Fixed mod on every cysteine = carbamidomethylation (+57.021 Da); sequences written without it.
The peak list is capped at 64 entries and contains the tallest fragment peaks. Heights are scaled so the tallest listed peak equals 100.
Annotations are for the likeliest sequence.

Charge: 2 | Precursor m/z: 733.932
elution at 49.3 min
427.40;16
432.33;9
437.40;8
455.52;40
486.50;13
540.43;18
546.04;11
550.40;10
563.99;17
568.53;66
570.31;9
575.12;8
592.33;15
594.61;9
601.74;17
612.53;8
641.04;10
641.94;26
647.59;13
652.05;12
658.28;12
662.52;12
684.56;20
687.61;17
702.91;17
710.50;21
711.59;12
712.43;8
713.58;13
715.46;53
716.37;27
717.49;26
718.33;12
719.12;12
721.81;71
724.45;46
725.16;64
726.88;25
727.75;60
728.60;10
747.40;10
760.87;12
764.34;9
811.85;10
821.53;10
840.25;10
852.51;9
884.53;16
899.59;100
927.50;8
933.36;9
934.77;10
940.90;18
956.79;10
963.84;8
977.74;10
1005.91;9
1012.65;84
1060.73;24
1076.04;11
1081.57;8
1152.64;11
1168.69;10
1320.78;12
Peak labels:
mz,ion
899.59,y9
1012.65,y10 +I
1168.69,y12 +GV
641.94,y14 2+ +GG
455.52,b6
568.53,b7 +I
764.34,b9 +PV
1320.78,b15
437.40,b6-H2O
550.40,b7-H2O
427.40,a6
540.43,a7
725.16,prec-H2O 2+
Sequences that fit:
* ALGGGVIPVSAVLADK	very likely, 90%
Modified residues: none | Explained intensity: 36% | Backbone bonds with an ion: 6 of 15 | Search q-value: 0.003 | Measured neutral mass: 1465.849 Da

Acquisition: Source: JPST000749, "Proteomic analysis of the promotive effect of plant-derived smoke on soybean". Proteins were subjected to digestion with trypsin. Mass spectrometer used: LTQ Orbitrap. Fragment masses are of low resolution, good to about 0.5 m/z.